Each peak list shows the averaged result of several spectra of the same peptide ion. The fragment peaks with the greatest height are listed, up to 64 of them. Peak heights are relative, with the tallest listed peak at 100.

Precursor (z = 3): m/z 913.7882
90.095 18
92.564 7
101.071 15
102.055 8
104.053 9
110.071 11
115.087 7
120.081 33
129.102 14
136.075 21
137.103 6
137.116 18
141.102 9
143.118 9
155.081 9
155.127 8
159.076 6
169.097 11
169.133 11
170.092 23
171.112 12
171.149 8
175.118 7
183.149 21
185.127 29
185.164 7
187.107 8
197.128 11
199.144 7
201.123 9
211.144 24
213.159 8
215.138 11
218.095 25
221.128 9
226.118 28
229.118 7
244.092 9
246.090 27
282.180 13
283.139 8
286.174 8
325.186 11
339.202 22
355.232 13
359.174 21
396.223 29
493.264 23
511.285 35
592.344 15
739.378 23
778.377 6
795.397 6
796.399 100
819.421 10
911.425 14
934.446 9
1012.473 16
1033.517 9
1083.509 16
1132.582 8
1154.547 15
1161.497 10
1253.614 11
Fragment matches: Q immonium = 101.071; M immonium = 104.053; internal-VA-CO = 143.118; internal-GP = 155.081; internal-TG = 159.076; internal-VA = 171.112; internal-VV-CO = 171.149; y1 = 185.127; internal-LV-CO = 185.164; internal-IT-H2O = 197.128; internal-VV = 199.144; internal-LV = 213.159; internal-IT = 215.138; a2 = 218.095; internal-PQ = 226.118; internal-DGA = 244.092; b2 = 246.090; y2 = 286.174; internal-GAIL = 355.232; b3 = 359.174; y3-H2O = 396.223; y4 = 511.285; y6 = 739.378; y7 = 796.399; y8 = 911.425; y9 = 1012.473; y10 = 1083.509; y11 = 1154.547; b12 = 1161.497; y12 = 1253.614
Possible peptides:
1. NMITGAAQMDGAILVVAATDGPMPQTR[+10.0083], 99%
Mods: a heavy SILAC label on R27
Chemical formula: C108[13C]6H193N29[15N]4O38S3
Calculated monoisotopic mass: 2738.3429 Da
Explained intensity: 56%
Bonds covered: 13 of 26

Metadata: The sample material stems from Escherichia coli. Peptide fragmentation: HCD.